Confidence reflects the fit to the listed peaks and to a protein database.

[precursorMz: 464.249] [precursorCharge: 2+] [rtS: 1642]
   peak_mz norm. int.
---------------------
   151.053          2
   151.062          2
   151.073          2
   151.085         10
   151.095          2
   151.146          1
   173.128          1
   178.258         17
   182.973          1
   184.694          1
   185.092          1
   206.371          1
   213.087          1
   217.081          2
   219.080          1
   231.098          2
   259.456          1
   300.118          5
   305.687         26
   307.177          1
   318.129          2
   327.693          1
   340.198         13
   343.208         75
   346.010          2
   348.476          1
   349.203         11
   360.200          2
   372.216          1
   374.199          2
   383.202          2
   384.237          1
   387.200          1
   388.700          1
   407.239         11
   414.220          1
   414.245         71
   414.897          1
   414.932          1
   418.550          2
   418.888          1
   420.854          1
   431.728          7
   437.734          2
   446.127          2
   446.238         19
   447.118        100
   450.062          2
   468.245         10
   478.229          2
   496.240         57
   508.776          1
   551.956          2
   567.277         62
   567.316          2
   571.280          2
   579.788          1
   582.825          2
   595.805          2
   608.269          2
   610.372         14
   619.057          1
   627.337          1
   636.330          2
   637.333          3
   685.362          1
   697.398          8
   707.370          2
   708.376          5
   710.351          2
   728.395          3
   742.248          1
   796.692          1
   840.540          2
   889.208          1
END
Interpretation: ETSPVAPRA, 0.95
Chemical formula: C39H66N12O14 | Calculated mass: 926.4821 Da | Backbone bonds with an ion: 4 of 8 | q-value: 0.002 | Taxon: Homo sapiens
Peak labels:
| m/z | ion |
|---|---|
| 343.208 | y3 |
| 414.245 | y4 |
| 610.372 | y6 |
| 305.687 | y6++ |
| 697.398 | y7 |
| 349.203 | y7++ |
| 231.098 | b2 |
| 318.129 | b3 |
| 340.198 | y7-H2O++ |
| 213.087 | b2-H2O |
| 300.118 | b3-H2O |
| 496.240 | b5-H2O |
| 567.277 | b6-H2O |
| 185.092 | internal SP |

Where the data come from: Species: Homo sapiens. Sample conditions: material: brain tumor tissue; clinical group: medulloblastoma; extract: HLA class I immunoprecipitation (W6/32). Protease treatment was omitted before the peptides were measured. The spectra come from Orbitrap Fusion Lumos, and fragmentation was by CID.